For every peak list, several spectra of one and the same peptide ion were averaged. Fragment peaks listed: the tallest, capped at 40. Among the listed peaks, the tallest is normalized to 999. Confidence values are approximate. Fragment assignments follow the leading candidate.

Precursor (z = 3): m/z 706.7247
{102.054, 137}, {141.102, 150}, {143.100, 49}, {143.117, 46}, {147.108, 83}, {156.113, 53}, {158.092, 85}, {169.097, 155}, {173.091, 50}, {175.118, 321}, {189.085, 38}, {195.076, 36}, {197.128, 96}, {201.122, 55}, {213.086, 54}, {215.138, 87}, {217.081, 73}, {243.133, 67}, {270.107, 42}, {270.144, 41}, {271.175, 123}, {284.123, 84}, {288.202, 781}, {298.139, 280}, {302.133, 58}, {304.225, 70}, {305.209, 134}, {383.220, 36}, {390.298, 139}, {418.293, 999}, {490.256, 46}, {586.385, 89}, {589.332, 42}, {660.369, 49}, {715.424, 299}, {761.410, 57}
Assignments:
- y1 +R, 175.118
- y2 +L, 288.202
- y4 +SD, 490.256
- y5 +V, 589.332
- y6 +A, 660.369
- y7 +T, 761.410
- b1 +(itraq8)-I, 418.293
- b3 +PA, 586.385
- b4 +E, 715.424
- y1-NH3, 158.092
- y2-NH3, 271.175
- a1, 390.298
- int. PA-CO, 141.102
- int. PA, 169.097
- int. TA, 173.091
- int. SE-CO, 189.085
- int. EI-CO, 215.138
- int. SE, 217.081
- int. EI, 243.133
- int. ETA-H2O, 284.123
- int. PAE, 298.139
- int. ETA, 302.133
- immonium E, 102.054
- intact tag, 305.209
Possible identities:
  (itraq8)-IPAEIASEIETAVSDLR, probability 99%
PTMs: an iTRAQ 8-plex tag on the N-terminus
Molecular formula: C85[13C]7H156N23[15N]O32
Explained intensity: 87%
Species: Arabidopsis thaliana

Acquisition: Sample from Arabidopsis thaliana. The fragmentation method was HCD.